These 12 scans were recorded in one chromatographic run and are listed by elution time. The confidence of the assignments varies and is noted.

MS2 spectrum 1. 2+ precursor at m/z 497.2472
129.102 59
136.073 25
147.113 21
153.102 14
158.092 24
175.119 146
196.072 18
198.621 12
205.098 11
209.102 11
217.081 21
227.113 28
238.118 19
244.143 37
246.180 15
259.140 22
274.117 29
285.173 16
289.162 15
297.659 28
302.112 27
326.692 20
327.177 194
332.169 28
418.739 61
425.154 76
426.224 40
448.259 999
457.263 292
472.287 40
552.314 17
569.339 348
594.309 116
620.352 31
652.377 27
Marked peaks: 175.119 y1+, 472.287 y4+, 569.339 y5+, 285.173 y5++, 425.154 b3+, 158.092 y1-NH3+, 259.140 y2-NH3+, 552.314 y5-NH3+, 652.377 y6-H3PO4+, 326.692 y6-H3PO4++, 227.113 b2-NH3+, 327.177 b3-H3PO4+, 620.352 b6-H3PO4+, 448.259 prec-H3PO4++
Candidate: SRT[Phospho]PPVTR (almost certain)
Modifications: phosphorylation on T3; Share of listed intensity explained: 69%; Precursor neutral mass: 992.480 Da; Stretches of unproven order: S1-T3, P5-T7

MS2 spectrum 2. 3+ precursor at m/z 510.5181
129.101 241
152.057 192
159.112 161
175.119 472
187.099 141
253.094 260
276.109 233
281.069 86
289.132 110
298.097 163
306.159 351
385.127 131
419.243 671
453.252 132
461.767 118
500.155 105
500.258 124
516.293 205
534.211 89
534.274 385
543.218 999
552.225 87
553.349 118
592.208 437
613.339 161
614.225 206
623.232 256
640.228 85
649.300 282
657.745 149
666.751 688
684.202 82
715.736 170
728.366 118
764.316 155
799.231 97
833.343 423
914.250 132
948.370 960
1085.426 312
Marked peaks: 175.119 y1+, 306.159 y2+, 419.243 y3+, 534.274 y4+, 649.300 y5+, 764.316 y6+, 592.208 y9++, 715.736 y11++, 289.132 y2-NH3+, 833.343 y7-H3PO4+, 948.370 y8-H3PO4+, 1085.426 y9-H3PO4+, 543.218 y9-H3PO4++, 623.232 y10-H3PO4++, 666.751 y11-H3PO4++, 159.112 a2+, 253.094 internal HD, 298.097 internal C[Carbamidomethyl]H, 385.127 internal SC[Carbamidomethyl]H, 500.155 internal SC[Carbamidomethyl]HD
Candidate: VSC[Carbamidomethyl]HDS[Phospho]DDDIMR (almost certain)
Modifications: carbamidomethylation on C3 and phosphorylation on S6; Share of listed intensity explained: 73%; Precursor neutral mass: 1528.532 Da; Stretches of unproven order: S2-C3, H4-S6

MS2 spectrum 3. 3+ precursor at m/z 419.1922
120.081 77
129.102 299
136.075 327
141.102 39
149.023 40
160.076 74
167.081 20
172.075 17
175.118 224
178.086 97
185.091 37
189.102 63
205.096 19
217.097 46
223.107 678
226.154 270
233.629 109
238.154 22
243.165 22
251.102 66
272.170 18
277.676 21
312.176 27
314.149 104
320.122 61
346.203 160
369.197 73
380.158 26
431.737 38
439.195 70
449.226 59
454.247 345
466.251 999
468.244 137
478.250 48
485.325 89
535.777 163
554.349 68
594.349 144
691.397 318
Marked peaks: 175.118 y1+, 312.176 y2+, 369.197 y3+, 466.251 y4+, 233.629 y4++, 594.349 y5+, 691.397 y6+, 346.203 y6++, 251.102 b2+, 449.226 y4-NH3+, 454.247 y8-H3PO4++, 535.777 y9-H3PO4++, 320.122 b3-H3PO4+, 223.107 a2+, 226.154 internal PK, 120.081 imm F, 136.075 imm Y
Candidate: SYS[Phospho]FPKPGHR (almost certain)
Modifications: phosphorylation on S3; Share of listed intensity explained: 74%; Precursor neutral mass: 1254.555 Da; Stretches of unproven order: S1-Y2, S3-F4

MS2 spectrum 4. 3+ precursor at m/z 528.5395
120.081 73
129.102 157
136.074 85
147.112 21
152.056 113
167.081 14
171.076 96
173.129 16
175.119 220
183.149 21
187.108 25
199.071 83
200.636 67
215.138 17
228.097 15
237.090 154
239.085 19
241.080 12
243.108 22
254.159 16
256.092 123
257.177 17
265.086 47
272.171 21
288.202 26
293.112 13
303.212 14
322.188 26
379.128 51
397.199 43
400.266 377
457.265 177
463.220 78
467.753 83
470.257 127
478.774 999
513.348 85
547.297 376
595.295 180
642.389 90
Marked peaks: 175.119 y1+, 303.212 y2+, 400.266 y3+, 200.636 y3++, 513.348 y4+, 257.177 y4++, 642.389 y5+, 467.753 y7++, 595.295 y10-H3PO4++, 199.071 b2-H3PO4+, 256.092 b3-H3PO4+, 136.074 imm Y
Candidate: S[Phospho]EGS[Phospho]EYEEIPKR (about even); or S[Phospho]EGS[Phospho]EYEELPKR (about even)
Precursor neutral mass: 1582.597 Da

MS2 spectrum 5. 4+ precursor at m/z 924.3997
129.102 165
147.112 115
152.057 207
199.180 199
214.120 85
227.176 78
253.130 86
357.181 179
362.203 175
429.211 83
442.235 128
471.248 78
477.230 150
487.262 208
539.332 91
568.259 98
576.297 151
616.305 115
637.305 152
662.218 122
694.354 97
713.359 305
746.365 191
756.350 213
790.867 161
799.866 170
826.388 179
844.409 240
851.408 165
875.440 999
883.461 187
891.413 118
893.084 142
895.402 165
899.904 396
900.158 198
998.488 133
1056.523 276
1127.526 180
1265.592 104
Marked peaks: 147.112 y1+, 362.203 y3+, 477.230 y4+, 576.297 y5+, 713.359 y6+, 357.181 y6++, 883.461 y8+, 442.235 y8++, 998.488 y9+, 1127.526 y10+, 227.176 b2+, 471.248 b4+, 756.350 b13++, 799.866 b14++, 899.904 b16++, 129.102 y1-H2O+, 790.867 b14-H2O++, 891.413 b16-NH3++, 199.180 a2+
Candidate: ILDELDKDDSTHESLSQES[Phospho]ESEEDGIHVDSQK (less likely); or ILDELDKDDSTHESLSQESES[Phospho]EEDGIHVDSQK (less likely); or ILDELDKDDSTHESLS[Phospho]QESESEEDGIHVDSQK (less likely); or ILDELDKDDSTHES[Phospho]LSQESESEEDGIHVDSQK (less likely)
Precursor neutral mass: 3693.570 Da

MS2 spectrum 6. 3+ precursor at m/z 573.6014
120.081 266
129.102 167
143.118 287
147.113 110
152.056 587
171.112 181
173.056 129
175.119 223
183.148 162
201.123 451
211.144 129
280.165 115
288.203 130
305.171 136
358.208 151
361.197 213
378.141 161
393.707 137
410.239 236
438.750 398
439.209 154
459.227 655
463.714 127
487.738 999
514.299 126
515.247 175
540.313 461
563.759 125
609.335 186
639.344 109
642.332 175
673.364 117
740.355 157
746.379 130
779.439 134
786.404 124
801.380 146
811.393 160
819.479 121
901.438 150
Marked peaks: 147.113 y1+, 358.208 y3+, 801.380 y8+, 171.112 b2+, 410.239 b5+, 129.102 y1-H2O+, 143.118 a2+
Candidate: GIAPAS[Phospho]PMLGNASNPNK (highly likely)
Modifications: phosphorylation on S6; Share of listed intensity explained: 14%; Precursor neutral mass: 1717.782 Da; Stretches of unproven order: G1-I2, A3-A5, S6-L9, G10-N14, P15-N16

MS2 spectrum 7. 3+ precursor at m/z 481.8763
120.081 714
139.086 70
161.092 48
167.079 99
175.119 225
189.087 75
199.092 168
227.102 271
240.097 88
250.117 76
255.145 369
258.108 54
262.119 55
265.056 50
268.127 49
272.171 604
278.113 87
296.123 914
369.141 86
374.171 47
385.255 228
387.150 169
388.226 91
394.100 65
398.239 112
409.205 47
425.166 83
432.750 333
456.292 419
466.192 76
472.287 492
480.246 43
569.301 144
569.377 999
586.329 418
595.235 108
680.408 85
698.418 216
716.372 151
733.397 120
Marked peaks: 175.119 y1+, 272.171 y2+, 385.255 y3+, 472.287 y4+, 586.329 y5+, 733.397 y6+, 480.246 y8++, 189.087 b2+, 255.145 y2-NH3+, 569.301 y5-NH3+, 716.372 y6-NH3+, 258.108 b3-H3PO4+, 387.150 b4-H3PO4+, 161.092 a2+, 227.102 internal EP, 262.119 internal FN, 374.171 internal PEF, 394.100 internal S[Phospho]EP, 120.081 imm F
Candidate: TSS[Phospho]EPEFNSLPR (highly likely); or TS[Phospho]SEPEFNSLPR (less likely); or T[Phospho]SSEPEFNSLPR (less likely)
Modifications: phosphorylation on S3; Share of listed intensity explained: 50%; Precursor neutral mass: 1442.607 Da; Stretches of unproven order: T1-S2, S3-E4, P5-E6

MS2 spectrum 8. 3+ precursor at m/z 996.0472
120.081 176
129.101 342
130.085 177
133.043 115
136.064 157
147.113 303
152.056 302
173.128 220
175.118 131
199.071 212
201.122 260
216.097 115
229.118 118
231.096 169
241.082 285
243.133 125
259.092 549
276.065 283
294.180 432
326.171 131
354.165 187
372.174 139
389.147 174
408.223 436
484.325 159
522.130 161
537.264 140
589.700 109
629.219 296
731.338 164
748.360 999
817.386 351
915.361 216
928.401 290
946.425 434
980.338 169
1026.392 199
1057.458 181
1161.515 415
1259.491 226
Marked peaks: 147.113 y1+, 294.180 y2+, 408.223 y3+, 537.264 y4+, 748.360 y6+, 915.361 y7+, 1259.491 y10+, 259.092 b2+, 372.174 b3+, 980.338 b8+, 129.101 y1-H2O+, 130.085 y1-NH3+, 731.338 y6-NH3+, 817.386 y7-H3PO4+, 946.425 y8-H3PO4+, 1026.392 y8-H2O+, 1161.515 y10-H3PO4+, 241.082 b2-H2O+, 354.165 b3-H2O+, 629.219 b5-H2O+, 231.096 a2+, 173.128 internal SL-CO, 201.122 internal SL, 216.097 internal SQ, 243.133 internal EI, 276.065 internal C[Carbamidomethyl]D, 389.147 internal IC[Carbamidomethyl]D, 522.130 internal C[Carbamidomethyl]DMD, 120.081 imm F, 133.043 imm C(cam)
Candidate: EEIC[Carbamidomethyl]DMDSSEAMSLESQES[Phospho]PNENFK (highly likely)
Modifications: carbamidomethylation on C4 and phosphorylation on S19; Share of listed intensity explained: 82%; Precursor neutral mass: 2985.120 Da; Stretches of unproven order: C4-S8, S9-E15, S16-E18, P20-N21

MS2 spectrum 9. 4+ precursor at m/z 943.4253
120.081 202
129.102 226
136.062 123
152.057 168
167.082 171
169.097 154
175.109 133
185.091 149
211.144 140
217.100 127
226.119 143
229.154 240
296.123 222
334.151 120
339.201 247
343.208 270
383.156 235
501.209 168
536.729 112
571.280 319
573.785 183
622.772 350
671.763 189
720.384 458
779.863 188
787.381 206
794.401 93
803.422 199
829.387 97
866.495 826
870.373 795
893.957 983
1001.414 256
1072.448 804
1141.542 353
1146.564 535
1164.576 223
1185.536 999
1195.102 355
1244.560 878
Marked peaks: 343.208 y3+, 671.763 y12++, 870.373 b7+, 1001.414 b8+, 501.209 b8++, 1072.448 b9+, 536.729 b9++, 1185.536 b10+, 622.772 y12-H3PO4++, 120.081 imm F
Candidate: HNLFEDNMALPSESVSSLTDLKPPTGS[Phospho]NQAS[Phospho]PAR (less likely); or HNLFEDNMALPSESVSSLTDLKPPT[Phospho]GSNQAS[Phospho]PAR (less likely)
Precursor neutral mass: 3769.672 Da

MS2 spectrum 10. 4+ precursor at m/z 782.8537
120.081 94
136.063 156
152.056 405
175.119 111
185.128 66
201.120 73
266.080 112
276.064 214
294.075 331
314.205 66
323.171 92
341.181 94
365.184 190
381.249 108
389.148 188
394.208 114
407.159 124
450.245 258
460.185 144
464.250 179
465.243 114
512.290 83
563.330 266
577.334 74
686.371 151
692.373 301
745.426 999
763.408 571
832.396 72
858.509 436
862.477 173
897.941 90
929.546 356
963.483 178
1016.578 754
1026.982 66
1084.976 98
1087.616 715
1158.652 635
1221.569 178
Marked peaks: 175.119 y1+, 450.245 y3+, 563.330 y4+, 692.373 y5+, 763.408 y6+, 862.477 y7+, 201.120 b2+, 1084.976 b20-H3PO4++, 323.171 internal QPP, 394.208 internal AQPP, 120.081 imm F
Candidate: SLSSS[Phospho]PQAQPPRPAELS[Phospho]DEEVAELFQR (less likely); or SLS[Phospho]SS[Phospho]PQAQPPRPAELSDEEVAELFQR (less likely); or SLSS[Phospho]S[Phospho]PQAQPPRPAELSDEEVAELFQR (less likely); or S[Phospho]LSSS[Phospho]PQAQPPRPAELSDEEVAELFQR (less likely)
Precursor neutral mass: 3127.386 Da

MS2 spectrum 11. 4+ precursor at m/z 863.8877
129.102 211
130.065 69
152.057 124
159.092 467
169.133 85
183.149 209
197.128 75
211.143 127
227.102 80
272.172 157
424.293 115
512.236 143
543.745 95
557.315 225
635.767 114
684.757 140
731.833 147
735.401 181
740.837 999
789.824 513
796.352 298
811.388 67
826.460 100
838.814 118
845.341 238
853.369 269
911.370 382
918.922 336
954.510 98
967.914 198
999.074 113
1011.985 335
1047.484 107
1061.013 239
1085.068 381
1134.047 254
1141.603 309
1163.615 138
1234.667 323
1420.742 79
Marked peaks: 272.172 y2+, 557.315 y4+, 838.814 y13++, 424.293 b4+, 1163.615 b11+, 1234.667 b12+, 1420.742 b13+, 543.745 y9-H3PO4++, 684.757 y11-H3PO4++, 789.824 y13-H3PO4++, 911.370 y15-H3PO4++, 967.914 y16-H3PO4++, 211.143 b2-NH3+, 512.236 internal PEGLD, 159.092 imm W
Candidate: KVPVPEGLDLDAWINEPLS[Phospho]DS[Phospho]ESEDERPR (about even); or KVPVPEGLDLDAWINEPLS[Phospho]DSES[Phospho]EDERPR (about even)
Precursor neutral mass: 3451.522 Da

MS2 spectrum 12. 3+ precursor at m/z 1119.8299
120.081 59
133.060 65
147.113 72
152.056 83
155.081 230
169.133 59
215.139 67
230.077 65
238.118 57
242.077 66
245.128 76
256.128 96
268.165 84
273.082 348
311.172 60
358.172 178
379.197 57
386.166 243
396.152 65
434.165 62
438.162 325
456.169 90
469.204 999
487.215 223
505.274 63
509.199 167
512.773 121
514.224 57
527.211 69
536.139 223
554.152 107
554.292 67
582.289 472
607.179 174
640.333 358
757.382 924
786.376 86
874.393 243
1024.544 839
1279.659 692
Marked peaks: 147.113 y1+, 757.382 y8+, 379.197 y8++, 1024.544 y11+, 512.773 y11++, 1279.659 y14+, 640.333 y14++, 554.152 b5+, 554.292 y12-H2O++, 456.169 b5-H3PO4+, 536.139 b5-H2O+, 527.211 b6-H3PO4+, 607.179 b6-H2O+, 155.081 internal GP, 238.118 internal PGT-H2O, 245.128 internal PF, 256.128 internal PGT, 268.165 internal PGL, 514.224 internal PGSTGN, 120.081 imm F
Candidate: [Acetyl]-AGS[Phospho]DTAPFLSQADDPDDGPVPGTPGLPGSTGNPK (about even); or [Acetyl]-AGSDT[Phospho]APFLSQADDPDDGPVPGTPGLPGSTGNPK (less likely)
Precursor neutral mass: 3356.468 Da

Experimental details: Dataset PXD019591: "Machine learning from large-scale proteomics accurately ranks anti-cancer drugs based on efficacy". Source species: Homo sapiens. Sample conditions: material: cancer cell line. The enzyme used for digestion was trypsin. Measurements were performed with Q Exactive Plus as the instrument.